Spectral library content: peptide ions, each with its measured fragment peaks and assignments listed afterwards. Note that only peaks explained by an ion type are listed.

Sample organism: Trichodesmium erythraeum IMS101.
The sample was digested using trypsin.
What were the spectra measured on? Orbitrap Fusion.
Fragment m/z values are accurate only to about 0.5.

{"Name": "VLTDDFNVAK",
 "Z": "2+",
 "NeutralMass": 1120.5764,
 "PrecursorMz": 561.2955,
 "data": [[147.14, 13.0, "y1"], [185.17, 94.2, "a2"], [201.19, 10.6, "y2-NH3"], [213.21, 25.2, "b2"], [218.17, 11.8, "y2"], [314.16, 7.1, "b3"], [317.27, 13.3, "y3"], [414.28, 8.4, "y4-NH3"], [431.22, 20.9, "y4"], [432.24, 7.8, "y4 M+1"], [502.82, 6.9, "y9-H2O^2"], [578.30, 30.6, "y5"], [579.28, 10.4, "y5 M+1"], [674.25, 6.1, "b6-NH3"], [691.32, 7.1, "b6"], [693.31, 32.8, "y6"], [694.34, 10.5, "y6 M+1"], [787.39, 7.2, "b7-H2O"], [805.37, 7.7, "b7"], [808.36, 33.9, "y7"], [809.38, 15.5, "y7 M+1"], [909.42, 100.0, "y8"], [910.38, 57.1, "y8 M+1"], [1022.43, 14.3, "y9"], [1023.49, 9.8, "y9 M+1"]]}
Posterior probability: 0.99

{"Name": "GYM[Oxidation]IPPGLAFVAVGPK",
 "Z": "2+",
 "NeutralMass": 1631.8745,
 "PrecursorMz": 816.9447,
 "data": [[136.11, 19.0, "immonium Y"], [221.05, 21.1, "b2"], [244.13, 10.1, "y2"], [301.20, 15.1, "y3"], [368.15, 44.8, "b3"], [369.20, 12.3, "b3 M+1"], [400.24, 11.8, "y4"], [453.24, 8.7, "a4 or y5-H2O"], [471.34, 12.6, "y5"], [528.26, 18.9, "y11^2"], [576.81, 47.3, "y12^2"], [717.44, 9.3, "y7"], [788.39, 16.3, "y8 or y15^2"], [1055.53, 26.9, "y11"], [1056.55, 14.5, "y11 M+1"], [1152.61, 100.0, "y12"], [1153.60, 45.8, "y12 M+1"]]}
Posterior probability: 0.99